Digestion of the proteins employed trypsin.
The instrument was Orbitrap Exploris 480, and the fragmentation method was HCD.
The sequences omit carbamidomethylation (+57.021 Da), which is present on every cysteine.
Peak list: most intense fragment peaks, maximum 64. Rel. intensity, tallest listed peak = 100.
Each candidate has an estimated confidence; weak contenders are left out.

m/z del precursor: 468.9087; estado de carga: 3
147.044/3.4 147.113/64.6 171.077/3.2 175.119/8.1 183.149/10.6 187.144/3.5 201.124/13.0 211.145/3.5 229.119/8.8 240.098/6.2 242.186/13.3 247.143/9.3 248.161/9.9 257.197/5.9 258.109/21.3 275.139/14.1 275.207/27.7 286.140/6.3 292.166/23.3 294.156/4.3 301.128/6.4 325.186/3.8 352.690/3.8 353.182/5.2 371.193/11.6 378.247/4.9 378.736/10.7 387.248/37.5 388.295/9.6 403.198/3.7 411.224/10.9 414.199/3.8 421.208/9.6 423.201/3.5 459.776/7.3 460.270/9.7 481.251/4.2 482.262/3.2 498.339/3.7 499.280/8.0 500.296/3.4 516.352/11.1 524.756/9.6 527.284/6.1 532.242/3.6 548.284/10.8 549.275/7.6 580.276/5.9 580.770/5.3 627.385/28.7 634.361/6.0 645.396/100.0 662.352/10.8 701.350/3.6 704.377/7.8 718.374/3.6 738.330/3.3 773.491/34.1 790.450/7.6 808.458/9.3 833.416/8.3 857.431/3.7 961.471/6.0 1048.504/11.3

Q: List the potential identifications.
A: KVESGAEK[Formyl]HYTK
Conf.: 90%

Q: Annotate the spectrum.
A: 147.11 = y(1) +K; 248.16 = y(2) +T; 411.22 = y(3) +Y; 548.28 = y(4) +H; 704.38 = y(5) +K[Formyl]; 352.69 = y(5)(2+); 833.42 = y(6) +E; 961.47 = y(8) +GA; 1048.50 = y(9) +S; 524.76 = y(9)(2+); 701.35 = b(7); 857.43 = b(8) +K[Formyl]; 580.28 = y(10)-18(2+); 580.77 = y(10)-17(2+); 211.15 = b(2)-17; 240.10 = GAE-18 internal; 258.11 = GAE internal; 414.20 = GAEK[Formyl] internal; 423.20 = EK[Formyl]H internal

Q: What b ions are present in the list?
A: b7 and b8.